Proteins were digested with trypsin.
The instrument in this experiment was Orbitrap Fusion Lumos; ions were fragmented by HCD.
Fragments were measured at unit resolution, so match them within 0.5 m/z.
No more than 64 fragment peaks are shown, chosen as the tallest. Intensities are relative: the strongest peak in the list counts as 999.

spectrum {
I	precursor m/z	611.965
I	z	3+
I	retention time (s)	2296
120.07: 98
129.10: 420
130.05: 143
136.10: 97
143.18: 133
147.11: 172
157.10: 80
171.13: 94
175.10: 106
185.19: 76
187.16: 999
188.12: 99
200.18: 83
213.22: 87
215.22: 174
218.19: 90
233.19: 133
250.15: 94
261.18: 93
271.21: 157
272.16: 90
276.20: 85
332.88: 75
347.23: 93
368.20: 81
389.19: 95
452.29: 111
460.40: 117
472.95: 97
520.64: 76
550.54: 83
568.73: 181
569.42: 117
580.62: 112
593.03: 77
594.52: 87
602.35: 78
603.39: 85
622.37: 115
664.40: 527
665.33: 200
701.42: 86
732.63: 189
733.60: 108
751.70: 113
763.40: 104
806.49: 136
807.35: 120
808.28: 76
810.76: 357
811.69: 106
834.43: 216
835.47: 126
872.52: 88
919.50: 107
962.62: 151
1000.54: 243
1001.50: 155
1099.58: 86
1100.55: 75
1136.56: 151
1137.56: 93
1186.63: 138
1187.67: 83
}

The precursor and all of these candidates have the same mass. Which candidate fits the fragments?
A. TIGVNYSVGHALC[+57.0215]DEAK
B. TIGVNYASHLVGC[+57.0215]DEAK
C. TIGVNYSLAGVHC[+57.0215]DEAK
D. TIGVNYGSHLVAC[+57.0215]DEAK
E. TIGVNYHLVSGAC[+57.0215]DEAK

Which one? A, TIGVNYSVGHALC[+57.0215]DEAK. For the b and y ions, the match counts are 15 for A, 11 for B, 12 for C, 9 for D and 9 for E.

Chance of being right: 99%
Matched peaks: y(1)-H2O (129.10), imm(Y) (136.10), y(1) (147.11), a(2) (187.16), y(2)-H2O (200.18), b(2) (215.22), y(2) (218.19), y(3) (347.23), y(6)++ or b(7)++ (368.20), b(11)++ or y(10)++ (550.54), y(5) (622.37), y(13)++ (732.63), y(7) (806.49), y(15)++ (810.76), b(8) (834.43), b(8) 13C (835.47), y(9) (1000.54), y(9) 13C (1001.50), y(10) or b(11) (1099.58), y(11) (1186.63), y(11) 13C (1187.67)